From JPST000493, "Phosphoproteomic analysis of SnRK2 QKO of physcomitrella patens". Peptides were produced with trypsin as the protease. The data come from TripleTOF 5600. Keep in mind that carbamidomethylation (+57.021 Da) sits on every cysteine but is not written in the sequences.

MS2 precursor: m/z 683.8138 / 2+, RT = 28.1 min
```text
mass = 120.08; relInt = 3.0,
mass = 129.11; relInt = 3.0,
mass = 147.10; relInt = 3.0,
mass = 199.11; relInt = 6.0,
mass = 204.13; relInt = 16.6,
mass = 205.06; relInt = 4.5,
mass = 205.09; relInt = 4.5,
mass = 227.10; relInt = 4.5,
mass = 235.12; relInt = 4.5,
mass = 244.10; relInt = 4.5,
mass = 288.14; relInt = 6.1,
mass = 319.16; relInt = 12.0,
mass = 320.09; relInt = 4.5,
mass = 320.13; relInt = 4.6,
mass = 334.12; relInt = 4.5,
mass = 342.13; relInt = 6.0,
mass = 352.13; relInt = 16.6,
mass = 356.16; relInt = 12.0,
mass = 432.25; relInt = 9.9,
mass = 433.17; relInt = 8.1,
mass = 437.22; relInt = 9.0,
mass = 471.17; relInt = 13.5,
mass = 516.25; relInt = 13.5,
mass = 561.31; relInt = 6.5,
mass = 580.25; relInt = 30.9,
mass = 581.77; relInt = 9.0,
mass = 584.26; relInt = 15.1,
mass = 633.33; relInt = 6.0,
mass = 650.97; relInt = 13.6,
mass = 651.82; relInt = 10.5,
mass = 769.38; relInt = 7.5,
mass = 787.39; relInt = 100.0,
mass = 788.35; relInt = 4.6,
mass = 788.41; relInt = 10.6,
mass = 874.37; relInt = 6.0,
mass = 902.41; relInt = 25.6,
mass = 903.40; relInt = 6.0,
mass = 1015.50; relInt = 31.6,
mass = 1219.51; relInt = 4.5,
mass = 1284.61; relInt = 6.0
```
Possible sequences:
* FGM[Oxidation]LDPEEIDGK - 99%
Modifications: oxidation on M3
Chemical formula: C59H91N13O22S
Calculated monoisotopic mass: 1365.6122 Da
Precursor mass error: +0.6 ppm
Precursor neutral mass: 1365.613 Da
Residues the ladder does not order: F1-G2, P6-E8, D10-K12
Peak assignments: 319.16 -> y3, 334.12 -> b3-18, 342.13 -> internal DPE, 352.13 -> b3, 432.25 -> y4, 516.25 -> b5-64, 580.25 -> b5, 581.77 -> y10^2, 584.26 -> internal PEEID, 651.82 -> p-64^2, 769.38 -> y7-18, 787.39 -> y7, 902.41 -> y8, 1015.50 -> y9